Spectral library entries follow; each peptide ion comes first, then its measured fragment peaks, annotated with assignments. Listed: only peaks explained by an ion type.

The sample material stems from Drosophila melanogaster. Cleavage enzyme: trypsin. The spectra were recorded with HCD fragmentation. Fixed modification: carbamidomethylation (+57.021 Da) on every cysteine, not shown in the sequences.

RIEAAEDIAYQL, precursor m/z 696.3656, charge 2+
101.0717 10 imm(Q)
132.1025 5 y_1+
136.0763 100 imm(Y)
157.1344 3 internal IA-CO
185.1292 3 internal IA
207.1137 11 internal AY-CO
235.1085 7 internal AY
242.1509 35 y_2-H2O+
243.1349 29 y_2-NH3+
260.1615 17 y_2+
292.1302 24 internal YQ
348.1929 2 internal IAY
363.1677 4 internal AYQ
393.1945 2 b_7++
399.2365 4 b_3+
406.1985 6 y_3-NH3+
423.2270 3 y_3+
470.2741 3 b_4+
541.3116 5 b_5+
670.3538 7 b_6+
768.3592 3 b_7-NH3+
785.3821 83 b_7+
898.4670 32 b_8+
941.5096 18 a_9+
969.5039 93 b_9+
1104.5723 27 a_10+
1132.5679 34 b_10+
Confidence in the match: secure

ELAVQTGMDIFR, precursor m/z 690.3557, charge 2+
101.0716 20 imm(Q)
102.0558 13 a_1+
112.0877 16 imm(R-NH3)
120.0816 49 imm(F)
143.1188 43 internal AV-CO
158.0930 27 y_1-NH3+
171.1134 26 internal AV
175.1199 100 y_1+
200.1395 11 internal VQ-CO
215.1401 90 a_2+
225.1245 12 b_2-H2O+
228.1352 19 internal VQ
230.1144 13 internal QT
243.1350 77 b_2+
296.1627 44 b_3-H2O+
299.1728 10 internal AVQ
314.1721 77 b_3+
322.1888 22 y_2+
418.2453 13 y_3-NH3+
435.2735 43 y_3+
550.3015 27 y_4+
738.3651 59 y_6+
839.4117 100 y_7+
949.4604 29 y_8-H2O+
950.4488 53 y_8-NH3+
967.4710 99 y_8+
1066.5435 40 y_9+
1137.5757 35 y_10+
Confidence in the match: secure

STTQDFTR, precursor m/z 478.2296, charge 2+
101.0718 10 imm(Q)
120.0815 9 imm(F)
158.0928 6 y_1-NH3+
161.0927 42 a_2+
171.0771 21 b_2-H2O+
175.1195 25 y_1+
189.0877 30 b_2+
272.1248 16 b_3-H2O+
276.1677 13 y_2+
375.1836 7 y_6-H2O++
423.2361 46 y_3+
538.2641 83 y_4+
648.3157 6 y_5-H2O+
649.2953 26 y_5-NH3+
666.3231 63 y_5+
767.3712 100 y_6+
Confidence in the match: secure